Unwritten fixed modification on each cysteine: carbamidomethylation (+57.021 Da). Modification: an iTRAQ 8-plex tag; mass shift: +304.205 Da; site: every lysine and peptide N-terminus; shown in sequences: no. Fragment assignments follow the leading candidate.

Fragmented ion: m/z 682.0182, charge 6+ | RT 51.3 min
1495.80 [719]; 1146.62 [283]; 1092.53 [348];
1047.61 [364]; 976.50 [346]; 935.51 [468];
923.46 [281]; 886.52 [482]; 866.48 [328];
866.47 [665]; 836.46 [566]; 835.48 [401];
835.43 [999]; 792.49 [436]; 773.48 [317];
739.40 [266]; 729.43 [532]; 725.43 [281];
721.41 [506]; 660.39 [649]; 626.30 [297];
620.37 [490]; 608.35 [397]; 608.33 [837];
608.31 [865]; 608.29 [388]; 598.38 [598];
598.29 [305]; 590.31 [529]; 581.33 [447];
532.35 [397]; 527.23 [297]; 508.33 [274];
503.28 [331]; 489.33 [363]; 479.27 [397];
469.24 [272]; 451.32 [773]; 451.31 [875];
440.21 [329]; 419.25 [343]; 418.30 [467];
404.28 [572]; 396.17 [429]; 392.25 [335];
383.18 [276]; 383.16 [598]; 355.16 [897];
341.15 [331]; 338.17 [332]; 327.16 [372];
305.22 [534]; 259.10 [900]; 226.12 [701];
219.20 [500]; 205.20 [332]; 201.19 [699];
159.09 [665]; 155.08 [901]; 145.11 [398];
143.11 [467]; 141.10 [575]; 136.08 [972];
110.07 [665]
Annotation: Imm-H (110.07), Imm-W (159.09), internal PGA (226.12), internal PGAE (355.16), b1 (392.25), y1 (451.32), b2 (479.27), internal PAGDW (527.23), b3-H2O (590.31), y2 (598.38), b3 (608.33), internal PAGDWV (626.30), b4 (721.41), y3 (729.43), b5 (835.43), y4 (866.48), b7 (1047.61), y9 (1495.80)
Candidates:
- SSEINVLVPGAEPAGDWVEHSLPQQYIHMFK [0.90]
Modifications: only the fixed ones; Calculated mass: 4086.1134 Da; Mass error: -11.7 ppm; Cleavages seen: 11 of 30; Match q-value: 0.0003; Protein: Adenylyl cyclase-associated protein (Ahy_A07g036299, A0A445CFT3); Protein positions: 426-456; Measured neutral mass: 4086.066 Da

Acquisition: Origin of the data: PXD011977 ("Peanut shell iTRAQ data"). Species: Arachis hypogaea. Experimental condition: run type: fraction series; material: shell; extract: high-pH reversed-phase peptide fraction; itraq channels: mixed treatment conditions. Digest: trypsin. Instrument: TripleTOF 5600.